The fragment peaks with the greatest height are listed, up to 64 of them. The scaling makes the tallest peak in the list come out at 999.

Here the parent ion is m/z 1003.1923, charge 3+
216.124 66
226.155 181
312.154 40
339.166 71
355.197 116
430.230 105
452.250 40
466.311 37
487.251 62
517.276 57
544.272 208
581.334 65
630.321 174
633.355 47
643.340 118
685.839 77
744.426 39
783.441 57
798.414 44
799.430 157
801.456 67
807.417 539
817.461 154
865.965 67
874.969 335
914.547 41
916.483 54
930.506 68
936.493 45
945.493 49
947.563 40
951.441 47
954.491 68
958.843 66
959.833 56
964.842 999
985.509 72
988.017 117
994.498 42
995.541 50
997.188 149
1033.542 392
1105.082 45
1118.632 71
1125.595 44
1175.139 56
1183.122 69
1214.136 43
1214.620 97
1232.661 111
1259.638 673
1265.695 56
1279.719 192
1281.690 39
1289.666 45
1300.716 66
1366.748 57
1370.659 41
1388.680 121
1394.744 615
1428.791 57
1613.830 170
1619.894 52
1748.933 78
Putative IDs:
1. DPVLRPGVLGNFEPKEPEPHGVVGGPGEK	confident
Error: -0.4 ppm
Bonds covered: 15 of 28
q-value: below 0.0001
From protein: N-acetylgalactosaminyltransferase 7 (Galnt7, Q80VA0)
Location: 124-152
Protein's organism: Mus musculus
Neutral mass: 3006.555 Da
Fragment ions:
216.124 66 n/a
226.155 181 int(PK)
312.154 40 b3
339.166 71 n/a
355.197 116 int(EPK)
430.230 105 y4
452.250 40 int(PKEP)
466.311 37 int(PVLR)
487.251 62 y5
517.276 57 y11 2+
544.272 208 y6
581.334 65 b5
630.321 174 y13 2+
633.355 47 b12 2+
643.340 118 y7
685.839 77 y14-H2O 2+
744.426 39 n/a
783.441 57 n/a
798.414 44 y16-H2O 2+
799.430 157 y9
801.456 67 n/a
807.417 539 y16 2+
817.461 154 b8-NH3
865.965 67 b16-H2O 2+
874.969 335 b16 2+
914.547 41 n/a
916.483 54 n/a
930.506 68 n/a
936.493 45 y10
945.493 49 n/a
947.563 40 b9
951.441 47 n/a
954.491 68 n/a
958.843 66 n/a
959.833 56 n/a
964.842 999 n/a
985.509 72 n/a
988.017 117 b18 2+
994.498 42 n/a
995.541 50 n/a
997.188 149 precursor-H2O 3+
1033.542 392 y11
1105.082 45 b20 2+
1118.632 71 b11
1125.595 44 n/a
1175.139 56 n/a
1183.122 69 b22 2+
1214.136 43 n/a
1214.620 97 n/a
1232.661 111 b23 2+
1259.638 673 y13
1265.695 56 b12
1279.719 192 n/a
1281.690 39 n/a
1289.666 45 b25 2+
1300.716 66 n/a
1366.748 57 a13
1370.659 41 y14-H2O
1388.680 121 y14
1394.744 615 b13
1428.791 57 n/a
1613.830 170 y16
1619.894 52 b15
1748.933 78 b16

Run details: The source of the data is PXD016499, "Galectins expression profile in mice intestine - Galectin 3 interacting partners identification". The sample material stems from Mus musculus. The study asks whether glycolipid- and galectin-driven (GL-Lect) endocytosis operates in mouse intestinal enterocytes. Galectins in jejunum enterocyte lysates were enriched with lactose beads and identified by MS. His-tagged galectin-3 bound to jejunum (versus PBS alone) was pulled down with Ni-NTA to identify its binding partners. Cleaved with trypsin. Fragmentation technique: HCD.